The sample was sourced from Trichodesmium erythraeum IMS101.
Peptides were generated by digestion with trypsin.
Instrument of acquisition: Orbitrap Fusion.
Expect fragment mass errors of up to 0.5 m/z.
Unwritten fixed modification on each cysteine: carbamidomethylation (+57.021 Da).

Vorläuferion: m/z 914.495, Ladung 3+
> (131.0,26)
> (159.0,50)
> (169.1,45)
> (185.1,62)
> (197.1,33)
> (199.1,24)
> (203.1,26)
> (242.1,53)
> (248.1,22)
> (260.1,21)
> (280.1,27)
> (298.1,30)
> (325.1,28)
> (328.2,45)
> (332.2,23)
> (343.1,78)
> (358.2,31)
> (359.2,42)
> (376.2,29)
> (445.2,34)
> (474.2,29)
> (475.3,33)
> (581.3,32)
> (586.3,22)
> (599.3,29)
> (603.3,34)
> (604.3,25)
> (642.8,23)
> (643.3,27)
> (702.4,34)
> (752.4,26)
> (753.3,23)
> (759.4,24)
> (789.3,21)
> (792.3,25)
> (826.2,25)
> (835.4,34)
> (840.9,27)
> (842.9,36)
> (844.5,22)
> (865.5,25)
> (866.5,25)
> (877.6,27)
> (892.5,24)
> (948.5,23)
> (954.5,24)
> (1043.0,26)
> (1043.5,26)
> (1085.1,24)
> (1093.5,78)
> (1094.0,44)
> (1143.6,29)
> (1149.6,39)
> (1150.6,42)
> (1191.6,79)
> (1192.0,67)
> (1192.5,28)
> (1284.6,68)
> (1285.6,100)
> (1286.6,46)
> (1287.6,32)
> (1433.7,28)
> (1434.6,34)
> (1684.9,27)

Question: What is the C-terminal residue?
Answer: The residue is lysine (K).

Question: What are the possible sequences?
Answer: SATTPVTTSLVHLFHGNLYVQVQTK
Confidence in the match: 0.99
Also possible: none close

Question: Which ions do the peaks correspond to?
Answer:
ion	m/z
a2	131.0
b2	159.0
b3-H2O	242.1
y2	248.1
b3	260.1
b4-H2O	343.1
y3-H2O	358.2
y3	376.2
y4	475.3
y5-NH3	586.3
y5	603.3
y6	702.4
b8	759.4
y14++	842.9
y7	865.5
y15++	892.5
y16++	948.5
y18++	1043.0
y19++	1093.5
y10	1149.6
y21++	1191.6
y11	1286.6
y11 isotope	1287.6
y12	1433.7

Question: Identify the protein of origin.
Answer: Hemolysin-type calcium-binding region (Tery_0419, Q119E3), residues 647 to 671.

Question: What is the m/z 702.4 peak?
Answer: It is y6 at m/z 702.4: the last 6 residues (VQVQTK), charge 1+.